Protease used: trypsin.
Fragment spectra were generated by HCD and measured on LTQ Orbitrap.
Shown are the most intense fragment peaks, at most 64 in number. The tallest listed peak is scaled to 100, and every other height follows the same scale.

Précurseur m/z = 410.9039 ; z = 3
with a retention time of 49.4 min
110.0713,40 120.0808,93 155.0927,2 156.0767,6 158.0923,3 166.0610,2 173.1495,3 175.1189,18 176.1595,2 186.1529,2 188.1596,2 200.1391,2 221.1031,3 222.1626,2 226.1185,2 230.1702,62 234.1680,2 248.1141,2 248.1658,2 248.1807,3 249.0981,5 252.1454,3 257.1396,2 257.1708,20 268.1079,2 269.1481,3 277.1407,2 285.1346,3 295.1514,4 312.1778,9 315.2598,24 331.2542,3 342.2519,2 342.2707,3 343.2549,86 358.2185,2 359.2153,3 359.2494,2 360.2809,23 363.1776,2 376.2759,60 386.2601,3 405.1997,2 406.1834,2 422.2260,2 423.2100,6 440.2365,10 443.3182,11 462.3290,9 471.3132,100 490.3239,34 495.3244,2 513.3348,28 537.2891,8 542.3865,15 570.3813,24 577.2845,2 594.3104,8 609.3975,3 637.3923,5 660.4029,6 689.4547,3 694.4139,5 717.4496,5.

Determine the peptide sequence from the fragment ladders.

Neutral precursor mass: 1229.690 Da, from m/z 410.9039 at charge 3+.

Take water plus a proton (19.018) as the start and read the y series from the C-terminus:
y1 175.1189: +156.1011 = R
y2 312.1778: +137.0589 = H
y3 440.2365: +128.0587 = Q
y4 537.2891: +97.0526 = P
y5 594.3104: +57.0213 = G
Remaining mass between the last y ion and MH+: 636.39 = residues not identified by this step

From the N-terminus, the b series, with one proton (1.007) as its origin:
b1 343.2549: +342.2476 = L/I with the terminal +229.16
b2 490.3239: +147.0690 = F
b3 637.3923: +147.0684 = F
b4 694.4139: +57.0216 = G

Matched to [TMT6plex]-LFFGPQHR, 1229.687 Da calc. The masses do not tell L from I, so that choice is not read from the ladders.

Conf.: 0.99
Fragment annotation:
  110.0713 imm(H)
  120.0808 imm(F)
  158.0923 y1-NH3
  175.1189 y1
  226.1185 int PQ
  230.1702 tag ion
  269.1481 y4(2+)
  295.1514 y2-NH3
  312.1778 y2
  315.2598 a1
  343.2549 b1
  363.1776 int PQH
  422.2260 y3-H2O
  423.2100 y3-NH3
  440.2365 y3
  462.3290 a2
  490.3239 b2
  537.2891 y4
  577.2845 y5-NH3
  594.3104 y5
  609.3975 a3
  637.3923 b3
  694.4139 b4